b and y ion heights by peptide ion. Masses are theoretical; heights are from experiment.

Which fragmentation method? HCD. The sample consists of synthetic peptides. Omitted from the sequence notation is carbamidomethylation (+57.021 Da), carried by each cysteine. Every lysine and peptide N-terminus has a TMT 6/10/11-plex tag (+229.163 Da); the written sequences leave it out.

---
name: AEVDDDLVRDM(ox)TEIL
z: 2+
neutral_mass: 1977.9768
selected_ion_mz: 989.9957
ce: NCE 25
msms:
  867.9063: 1000  # b13++
  924.4484: 1000  # b14++
  644.3453: 667  # b4
  679.3435: 667  # b10++
  759.3722: 667  # b5
  874.3992: 667  # b6
  1105.5922: 333  # y9

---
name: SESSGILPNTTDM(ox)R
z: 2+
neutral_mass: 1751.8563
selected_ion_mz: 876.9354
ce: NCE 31
msms:
  903.4985: 1000  # b7
  1431.7164: 880  # b12
  322.1544: 840  # y2
  790.4144: 520  # b6
  446.2448: 320  # b2
  850.3723: 280  # y7
  175.1190: 160  # y1
  677.3303: 160  # b5
  963.4564: 120  # y8
  1307.6260: 120  # y12
  317.2022: 80  # b1
  533.2769: 80  # b3
  620.3089: 80  # b4

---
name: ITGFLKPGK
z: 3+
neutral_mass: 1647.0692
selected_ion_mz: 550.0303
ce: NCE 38
msms:
  530.3500: 1000  # y3
  559.8705: 530  # b6++
  653.4184: 420  # y8++
  343.2543: 270  # b1
  444.3019: 220  # b2
  602.8945: 150  # y7++
  648.3918: 130  # b4
  376.2757: 110  # y1
  761.4759: 100  # b5
  500.8496: 90  # y5++
  501.3234: 80  # b3
  433.2972: 60  # y2
  574.3838: 50  # y6++
  887.6078: 40  # y4
  265.6786: 20  # y3++
  636.9077: 20  # b8++
  1118.7338: 20  # b6
  1000.6919: 10  # y5

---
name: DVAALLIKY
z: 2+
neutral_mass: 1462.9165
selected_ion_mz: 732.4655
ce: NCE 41
msms:
  699.4238: 1000  # b5
  586.3398: 980  # b4
  345.1971: 770  # b1
  812.5079: 700  # b6
  515.3027: 520  # b3
  539.3391: 440  # y2
  444.2656: 310  # b2
  652.4232: 270  # y3
  765.5072: 240  # y4
  925.5920: 200  # b7
  878.5912: 130  # y5
  949.6284: 130  # y6
  1020.6655: 120  # y7
  641.9286: 90  # b8++
  1119.7339: 70  # y8

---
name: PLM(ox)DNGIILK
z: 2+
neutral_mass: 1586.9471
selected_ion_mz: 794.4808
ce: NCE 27
msms:
  886.5923: 1000  # y6
  376.2757: 933  # y1
  702.3694: 633  # b4
  489.3598: 511  # y2
  602.4438: 355  # y3
  440.3070: 289  # b2
  1099.6019: 256  # b8
  1001.6193: 233  # y7
  986.5178: 222  # b7
  1148.6547: 222  # y8
  1212.6859: 222  # b9
  587.3424: 178  # b3
  816.4123: 122  # b5
  873.4338: 122  # b6

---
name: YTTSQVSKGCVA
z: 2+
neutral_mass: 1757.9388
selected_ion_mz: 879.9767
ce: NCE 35
msms:
  785.9186: 1000  # b10++
  850.4654: 830  # y6
  810.4195: 570  # b5
  835.4528: 430  # b11++
  595.3289: 410  # b3
  909.4879: 390  # b6
  494.2812: 380  # b2
  677.3926: 330  # b8++
  763.4333: 330  # y5
  1265.6721: 290  # y10
  949.5338: 250  # y7
  682.3609: 240  # b4
  996.5200: 230  # b7
  1164.6244: 230  # y9
  705.9033: 200  # b9++